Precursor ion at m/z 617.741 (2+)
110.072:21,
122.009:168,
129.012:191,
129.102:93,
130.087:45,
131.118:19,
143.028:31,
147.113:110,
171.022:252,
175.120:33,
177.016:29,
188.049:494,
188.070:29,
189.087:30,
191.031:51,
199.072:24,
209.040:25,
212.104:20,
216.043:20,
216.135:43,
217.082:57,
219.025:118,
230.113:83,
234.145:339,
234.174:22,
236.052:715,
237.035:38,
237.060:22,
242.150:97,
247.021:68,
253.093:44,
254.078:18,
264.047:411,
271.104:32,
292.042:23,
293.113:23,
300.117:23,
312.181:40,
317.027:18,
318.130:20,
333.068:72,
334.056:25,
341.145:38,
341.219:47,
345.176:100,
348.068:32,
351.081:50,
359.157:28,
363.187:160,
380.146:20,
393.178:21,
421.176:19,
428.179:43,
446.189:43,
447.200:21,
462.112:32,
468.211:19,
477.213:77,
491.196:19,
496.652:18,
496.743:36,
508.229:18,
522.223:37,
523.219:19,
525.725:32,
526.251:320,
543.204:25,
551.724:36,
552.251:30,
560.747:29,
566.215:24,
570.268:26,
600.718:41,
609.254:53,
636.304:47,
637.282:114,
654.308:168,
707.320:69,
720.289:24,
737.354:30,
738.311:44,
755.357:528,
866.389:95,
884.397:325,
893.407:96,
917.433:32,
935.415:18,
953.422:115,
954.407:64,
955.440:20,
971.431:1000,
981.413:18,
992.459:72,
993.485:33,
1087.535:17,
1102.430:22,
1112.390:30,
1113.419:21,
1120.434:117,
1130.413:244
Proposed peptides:
  NC(+45.99)SETQYESK (confident, 99%)
PTMs: methylthio (MMTS) blocking on C2 | Calculated mass: 1233.4642 Da | Explained intensity: 66% | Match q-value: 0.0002 | Organism: Rattus norvegicus | Order not shown by the fragments: none
Peaks accounted for: 971.431 y8, 236.052 a2, 755.357 y6, 264.047 b2, 234.145 y2, 884.397 y7, 526.251 y4, 654.308 y5, 363.187 y3, 219.025 int. C(+45.99)S-H2O, 1120.434 y9, 953.422 y8-H2O, 637.282 y5-NH3, 147.113 y1, 345.176 y3-H2O, 866.389 y7-H2O, 129.102 y1-H2O, 230.113 int. TQ, 477.213 y8-H2O++, 333.068 b3-H2O, 247.021 b2-NH3, 954.407 y8-NH3, 217.082 int. SE, 351.081 b3, 636.304 y5-H2O, 130.087 y1-NH3, 446.189 int. SETQ, 216.135 y2-H2O, 237.035 int. C(+45.99)S, 341.145 int. ETQ-H2O, 522.223 int. ETQY, 462.112 b4-H2O, 189.087 int. SE-CO, 737.354 y6-H2O, 359.157 int. ETQ, 334.056 b3-NH3, 209.040 int. C(+45.99)S-CO, 199.072 int. SE-H2O, 300.117 int. SET-H2O, 293.113 int. YE, 393.178 int. TQY, 318.130 int. SET, 212.104 int. TQ-H2O, 380.146 int. YES

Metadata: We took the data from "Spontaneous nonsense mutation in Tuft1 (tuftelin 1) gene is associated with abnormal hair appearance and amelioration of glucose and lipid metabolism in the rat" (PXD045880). The sample material stems from Rattus norvegicus. Sample conditions: strain: BXH6 recombinant inbred; material: liver; genotype: Tuft1 nonsense mutant. Protease for the digest: trypsin. The instrument in this experiment was Orbitrap Exploris 480; ions were fragmented by HCD.